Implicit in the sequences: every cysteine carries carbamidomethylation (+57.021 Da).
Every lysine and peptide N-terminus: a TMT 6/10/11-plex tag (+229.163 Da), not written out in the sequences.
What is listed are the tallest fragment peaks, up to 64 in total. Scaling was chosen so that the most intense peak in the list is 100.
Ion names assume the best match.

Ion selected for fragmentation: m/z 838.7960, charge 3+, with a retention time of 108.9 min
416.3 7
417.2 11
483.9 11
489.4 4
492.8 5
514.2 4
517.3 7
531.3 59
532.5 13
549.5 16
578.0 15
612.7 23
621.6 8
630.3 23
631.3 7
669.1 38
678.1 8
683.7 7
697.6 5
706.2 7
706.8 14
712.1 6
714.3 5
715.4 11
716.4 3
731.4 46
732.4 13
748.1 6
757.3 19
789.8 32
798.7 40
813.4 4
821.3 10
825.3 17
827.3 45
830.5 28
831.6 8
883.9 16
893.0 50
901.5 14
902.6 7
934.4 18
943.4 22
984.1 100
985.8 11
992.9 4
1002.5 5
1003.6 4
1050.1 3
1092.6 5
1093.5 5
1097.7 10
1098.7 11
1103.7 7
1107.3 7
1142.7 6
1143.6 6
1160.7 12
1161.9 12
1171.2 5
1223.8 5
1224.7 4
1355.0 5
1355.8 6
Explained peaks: 416.3 -> b2, 417.2 -> y3, 489.4 -> a3, 517.3 -> b3, 531.3 -> y4, 532.5 -> y4 isotope, 549.5 -> b9++, 578.0 -> b10++, 612.7 -> b11-H2O++, 621.6 -> b11++, 630.3 -> y5, 631.3 -> y5 isotope, 669.1 -> b12-H2O++, 678.1 -> b12++, 706.8 -> b13++, 715.4 -> b5, 716.4 -> b5 isotope, 731.4 -> y6, 732.4 -> y6 isotope, 748.1 -> b14-H2O++, 757.3 -> b14++ or y15-H2O++, 798.7 -> b15-H2O++, 830.5 -> y7, 831.6 -> y7 isotope, 893.0 -> b17++, 901.5 -> y8, 902.6 -> y8 isotope, 943.4 -> b18++, 1002.5 -> y9, 1003.6 -> y9 isotope, 1097.7 -> b9, 1103.7 -> y10, 1160.7 -> y11, 1161.9 -> b22-H2O++
Suggested sequence: SVTPTPTALGSIGTTAVTVNNQR [0.99]
Formula: C104[13C]4H185N30[15N]O37; Calculated mass: 2513.3652 Da; Intensity explained: 60%; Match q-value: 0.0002; Protein match: Tenascin (PAPYR_951, A0ABQ8UT77); Protein's organism: Paratrimastix pyriformis; Precursor neutral mass: 2513.366 Da; Residues the ladder does not order: S1-V2, P4-T5, P6-L9, N21-R23

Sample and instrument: Organism of origin: Paratrimastix pyriformis. Experimental condition: material: cells; tmt channels: differential centrifugation subcellular fractions (LOPIT). Proteolysis: trypsin. Run on Orbitrap Fusion, fragmented with CID. Fragments were measured at unit resolution, so match them within 0.5 m/z.